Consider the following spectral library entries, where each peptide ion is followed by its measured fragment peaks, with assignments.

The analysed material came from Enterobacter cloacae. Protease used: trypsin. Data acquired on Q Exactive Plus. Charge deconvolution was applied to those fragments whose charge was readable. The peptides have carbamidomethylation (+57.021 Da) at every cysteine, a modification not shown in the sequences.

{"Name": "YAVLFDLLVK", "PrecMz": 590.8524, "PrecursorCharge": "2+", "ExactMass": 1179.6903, "msms": [[86.097,28,"immonium L/I"],[99.056,4],[120.081,8,"immonium F"],[129.103,6,"y_1-H2O"],[130.087,4,"y_1-NH3"],[136.076,100,"immonium Y"],[143.118,3],[147.113,9,"y_1"],[159.093,3],[175.119,8],[185.165,14,"internal VL-CO"],[191.049,10],[207.113,77,"a_2"],[213.160,7,"internal VL"],[235.108,95,"b_2"],[246.182,11,"y_2"],[261.160,3,"internal LF"],[289.156,4],[293.096,5],[334.177,22,"b_3"],[338.118,4],[342.203,6,"internal DLL"],[359.265,9,"y_3"],[376.188,27,"internal LFD"],[441.271,4,"internal DLLV"],[461.275,7],[472.351,10,"y_4"],[475.255,6,"internal VLFD"],[489.273,20,"internal LFDL"],[587.374,12,"y_5"],[588.340,12],[602.356,5],[658.392,7],[701.419,8],[729.426,18],[734.445,47,"y_6"],[847.530,49,"y_7"],[946.599,32,"y_8"],[989.570,10],[1017.633,15,"y_9"]]}
P(correct): 0.99

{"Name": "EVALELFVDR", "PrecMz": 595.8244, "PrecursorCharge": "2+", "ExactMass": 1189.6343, "msms": [[84.045,4,"immonium E-H2O"],[86.097,67,"immonium L/I"],[91.058,4],[102.055,7,"a_1"],[110.072,5],[120.081,14,"immonium F"],[136.076,4],[157.134,17,"internal AL-CO"],[171.113,4,"internal VA"],[175.119,37,"y_1"],[183.113,22],[185.129,14,"internal AL"],[201.124,80,"a_2"],[211.108,11,"b_2-H2O"],[215.139,5,"internal LE-CO"],[229.119,31,"b_2"],[239.096,6],[243.134,12,"internal LE"],[254.150,6],[273.117,4,"y_2-NH3"],[282.145,17,"b_3-H2O"],[285.009,12],[287.007,7],[290.146,9,"y_2"],[299.062,7],[300.156,19,"b_3"],[314.172,9,"internal ALE"],[355.069,23],[357.068,28],[367.234,10],[372.190,4,"y_3-NH3"],[389.213,17,"y_3"],[395.230,14,"b_4-H2O"],[524.273,5,"b_5-H2O"],[536.284,49,"y_4"],[649.368,79,"y_5"],[760.400,12,"y_6-H2O"],[778.410,100,"y_6"],[891.495,45,"y_7"],[962.532,94,"y_8"]]}
P(correct): 0.99

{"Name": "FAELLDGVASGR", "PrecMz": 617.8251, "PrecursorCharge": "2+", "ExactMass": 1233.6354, "msms": [[86.097,95,"immonium L/I"],[101.071,6],[102.056,14,"immonium E"],[110.072,19],[120.081,78,"immonium F"],[127.087,14],[129.103,26],[136.076,19],[143.118,11],[147.113,7],[175.119,20,"y_1"],[187.144,7],[191.118,46,"a_2"],[197.129,6],[201.087,12,"internal AE"],[201.124,19,"internal LD-CO"],[203.122,6],[215.139,17,"internal EL-CO"],[219.113,66,"b_2"],[229.119,10,"internal LD"],[232.141,6,"y_2"],[243.134,14,"internal EL"],[286.140,13,"internal LDG"],[288.204,13],[314.171,11,"internal AEL"],[319.173,6,"y_3"],[348.156,65,"b_3"],[390.210,27,"y_4"],[461.242,12,"b_4"],[546.300,81,"y_6"],[661.327,100,"y_7"],[692.283,7],[704.355,16],[748.919,7],[774.411,86,"y_8"],[803.425,14],[887.495,46,"y_9"],[1016.537,31,"y_10"],[1087.576,9,"y_11"],[1609.895,10]]}
P(correct): 0.99

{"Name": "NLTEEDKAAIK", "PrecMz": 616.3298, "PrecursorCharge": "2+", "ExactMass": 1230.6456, "msms": [[86.097,22,"immonium L/I"],[129.103,12,"y_1-H2O"],[130.087,9,"y_1-NH3"],[147.113,21,"y_1"],[155.118,6],[175.119,5],[183.113,12],[200.140,86,"a_2"],[203.103,3,"internal TE-CO"],[228.135,28,"b_2"],[231.097,4,"internal TE"],[260.198,6,"y_2"],[311.171,4,"b_3-H2O"],[329.182,7,"b_3"],[331.234,4,"y_3"],[402.272,7,"y_4"],[530.367,9,"y_5"],[576.307,5],[598.813,3],[607.324,4,"precursor-H2O++"],[633.333,26],[645.392,6,"y_6"],[674.296,5],[745.336,8],[746.407,4],[774.436,16,"y_7"],[803.439,6],[858.420,13],[860.456,6],[901.423,3,"b_8"],[903.478,25,"y_8"],[917.483,7],[972.462,6,"b_9"],[974.503,5],[986.514,11,"y_9-H2O"],[1004.526,100,"y_9"],[1117.613,9,"y_10"],[1127.597,14],[1197.607,4],[1214.630,12]]}
P(correct): 0.99

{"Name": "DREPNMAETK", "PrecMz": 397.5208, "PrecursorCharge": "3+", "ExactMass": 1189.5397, "msms": [[84.045,18,"immonium E-H2O"],[84.082,41,"immonium K-NH3"],[86.097,76],[101.072,9],[104.054,22,"immonium M"],[110.072,24],[120.081,100],[127.087,8],[129.103,42,"y_1-H2O"],[130.087,16,"y_1-NH3"],[133.044,19],[136.076,20],[143.118,8],[145.098,9],[147.113,31,"y_1"],[173.092,12],[175.119,18],[195.113,8],[233.165,48],[248.161,30,"y_2"],[359.193,22,"y_3-H2O"],[371.205,9],[377.203,10,"y_3"],[385.257,12],[401.179,16,"b_3"],[448.241,30,"y_4"],[457.695,8],[486.234,11],[560.275,8],[579.281,13,"y_5"],[597.265,16],[612.277,43,"b_5"],[620.281,10],[638.291,31],[715.334,12],[772.360,21,"y_7-H2O"],[775.317,8],[915.365,12],[932.392,26],[1125.520,8]]}
P(correct): 0.99